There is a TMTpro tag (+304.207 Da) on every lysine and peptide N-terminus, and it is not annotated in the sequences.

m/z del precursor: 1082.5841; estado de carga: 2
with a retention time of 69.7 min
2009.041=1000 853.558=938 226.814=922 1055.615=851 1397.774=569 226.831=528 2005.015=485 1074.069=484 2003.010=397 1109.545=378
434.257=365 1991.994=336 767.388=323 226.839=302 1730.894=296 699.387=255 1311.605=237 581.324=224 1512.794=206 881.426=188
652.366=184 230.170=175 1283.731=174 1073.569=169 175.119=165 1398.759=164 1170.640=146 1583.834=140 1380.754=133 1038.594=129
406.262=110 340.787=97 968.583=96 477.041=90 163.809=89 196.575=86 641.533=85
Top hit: EFADNLDSDFKVR
Reliability: 99%
Modified residues: only the fixed ones | Elemental formula: C84[13C]14H152N20[15N]4O30 | Mass error: +3.7 ppm | Matched intensity: 59%
Marked peaks:
175.119 → y1
853.558 → y4
968.583 → y5
1055.615 → y6
1170.640 → y7
1283.731 → y8
1397.774 → y9
699.387 → y9(2+)
1512.794 → y10
1583.834 → y11
1730.894 → y12
434.257 → b1
581.324 → b2
652.366 → b3
767.388 → b4
881.426 → b5
1109.545 → b7
1311.605 → b9
1038.594 → y6-NH3
1380.754 → y9-NH3
406.262 → a1
1073.569 → prec-H2O(2+)
1074.069 → prec-NH3(2+)

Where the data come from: Proteins were subjected to digestion with trypsin. Spectra were acquired on Orbitrap Fusion Lumos.